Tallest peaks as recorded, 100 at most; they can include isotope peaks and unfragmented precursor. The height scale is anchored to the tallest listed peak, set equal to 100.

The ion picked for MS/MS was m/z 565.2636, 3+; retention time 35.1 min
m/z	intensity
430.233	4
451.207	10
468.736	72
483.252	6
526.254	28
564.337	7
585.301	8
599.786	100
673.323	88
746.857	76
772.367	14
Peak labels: y8²⁺ at 468.736 | y9²⁺ at 526.254 | y10²⁺ at 599.786 | y11²⁺ at 673.323 | y12²⁺ at 746.857 | y7-NH3 at 772.367
Top hit: SNFFFDFGNTEGRR - 0.90
PTMs: none
Formula: C76H104N22O23
Precursor mass error: +2.7 ppm
Residues the ladder does not order: S1-N2, F7-R14

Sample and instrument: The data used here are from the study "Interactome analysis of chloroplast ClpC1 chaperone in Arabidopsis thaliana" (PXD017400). Sampled organism(s): Arabidopsis thaliana. In vivo substrate trapping of the chloroplast chaperone CLPC1 in Arabidopsis thaliana. Rosette leaf extracts from plants expressing STREPII-tagged CLPC1 wild type or a Walker B trap mutant were affinity purified and analysed by gel-slice LC-MS/MS to find enriched interactors. Conditions of this sample: material: rosette leaf, StrepTactin affinity eluate. The protease here was trypsin. Note that the instrument was Q Exactive.